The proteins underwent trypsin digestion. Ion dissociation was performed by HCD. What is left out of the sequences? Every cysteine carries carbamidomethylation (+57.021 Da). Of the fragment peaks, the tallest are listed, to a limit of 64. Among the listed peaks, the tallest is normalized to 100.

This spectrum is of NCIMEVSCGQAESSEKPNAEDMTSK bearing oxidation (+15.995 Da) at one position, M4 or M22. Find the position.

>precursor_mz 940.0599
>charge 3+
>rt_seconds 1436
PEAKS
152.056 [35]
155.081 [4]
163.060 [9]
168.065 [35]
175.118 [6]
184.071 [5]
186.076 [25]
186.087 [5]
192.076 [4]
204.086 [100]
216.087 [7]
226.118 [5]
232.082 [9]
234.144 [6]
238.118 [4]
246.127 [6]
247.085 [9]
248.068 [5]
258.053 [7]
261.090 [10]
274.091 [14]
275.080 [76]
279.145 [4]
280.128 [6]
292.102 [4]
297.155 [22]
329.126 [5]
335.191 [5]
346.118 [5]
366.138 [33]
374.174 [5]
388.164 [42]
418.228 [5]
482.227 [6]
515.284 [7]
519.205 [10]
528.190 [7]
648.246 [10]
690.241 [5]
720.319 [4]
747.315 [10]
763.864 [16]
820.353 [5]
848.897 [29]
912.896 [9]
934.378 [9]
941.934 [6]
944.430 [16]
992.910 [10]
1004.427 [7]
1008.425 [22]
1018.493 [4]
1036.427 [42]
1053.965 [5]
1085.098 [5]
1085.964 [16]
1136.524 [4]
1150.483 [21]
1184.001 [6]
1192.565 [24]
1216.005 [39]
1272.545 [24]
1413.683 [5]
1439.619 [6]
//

The location is M22: NCIMEVSCGQAESSEKPNAEDM(ox)TSK. The site that agrees with y9 at 1008.425, y19^2 at 1036.427 and y21^2 at 1150.483 is M22 and not M4.

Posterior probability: 95%
Fragment ions: 186.087 is int(GQ), 234.144 is y2, 247.085 is a2, 248.068 is int(SC), 258.053 is b2-17, 261.090 is int(ME), 275.080 is b2, 335.191 is y3, 346.118 is int(CGQ), 374.174 is int(IME), 388.164 is b3, 418.228 is y4-64, 482.227 is y4, 519.205 is b4, 648.246 is b5, 720.319 is y13^2, 747.315 is b6, 820.353 is y15^2, 912.896 is y17^2, 934.378 is precursor-17^3, 944.430 is y9-64, 992.910 is y18^2, 1004.427 is y19-64^2, 1008.425 is y9, 1036.427 is y19^2, 1053.965 is y20-64^2, 1085.964 is y20^2, 1136.524 is y10, 1150.483 is y21^2, 1184.001 is y22-64^2, 1216.005 is y22^2, 1272.545 is y23^2, 1439.619 is y13